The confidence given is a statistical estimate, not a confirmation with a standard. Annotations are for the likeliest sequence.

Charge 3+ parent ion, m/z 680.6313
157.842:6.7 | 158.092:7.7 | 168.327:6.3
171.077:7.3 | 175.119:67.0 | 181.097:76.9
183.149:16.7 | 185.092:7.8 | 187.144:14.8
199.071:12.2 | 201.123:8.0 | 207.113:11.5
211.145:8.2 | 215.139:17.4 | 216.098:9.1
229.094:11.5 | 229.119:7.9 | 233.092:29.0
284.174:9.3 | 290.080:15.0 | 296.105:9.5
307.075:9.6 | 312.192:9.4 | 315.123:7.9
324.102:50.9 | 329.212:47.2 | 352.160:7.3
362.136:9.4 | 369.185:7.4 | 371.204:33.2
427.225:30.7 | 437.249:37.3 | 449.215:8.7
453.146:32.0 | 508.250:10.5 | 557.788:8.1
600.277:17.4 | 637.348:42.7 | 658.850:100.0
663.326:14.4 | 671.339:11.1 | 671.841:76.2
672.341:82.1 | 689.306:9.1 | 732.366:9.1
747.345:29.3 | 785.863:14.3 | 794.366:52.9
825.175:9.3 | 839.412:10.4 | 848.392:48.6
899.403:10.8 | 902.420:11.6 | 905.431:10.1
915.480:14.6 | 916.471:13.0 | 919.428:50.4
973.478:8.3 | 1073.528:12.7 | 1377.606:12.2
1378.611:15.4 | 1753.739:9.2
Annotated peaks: 284.17 is y2, 371.20 is y3, 600.28 is y5, 747.35 is y6, 848.39 is y7, 919.43 is y8, 1377.61 is y12, 689.31 is y12++, 324.10 is b2, 453.15 is b3, 785.86 is y14-NH3++, 296.11 is a2, 312.19 is internal-PIT, 1378.61 is y12 iso1
Candidate: YC(cam)EPITNNEATFNDSHK
Confidence in the match: 0.99
Modifications: carbamidomethylation on C2 | Precursor mass error: +1.5 ppm | Explained intensity: 25% | Bonds covered: 9 of 16 | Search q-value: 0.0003 | Protein match: Origin recognition complex subunit 5 (NEMVEDRAFT_v1g194038, A7SVN7) | Protein positions: 249-265 | Species: Nematostella vectensis | Measured neutral mass: 2038.872 Da | Stretches of unproven order: Y1-C2, P4-I5, T6-E9, N13-D14, H16-K17

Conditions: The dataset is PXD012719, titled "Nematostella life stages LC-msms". Species sampled: Nematostella vectensis. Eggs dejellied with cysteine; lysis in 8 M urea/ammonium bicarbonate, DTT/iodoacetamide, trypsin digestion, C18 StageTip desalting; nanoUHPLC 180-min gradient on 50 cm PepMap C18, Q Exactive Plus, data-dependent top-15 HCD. Digestion enzyme: trypsin. The fragmentation method was HCD.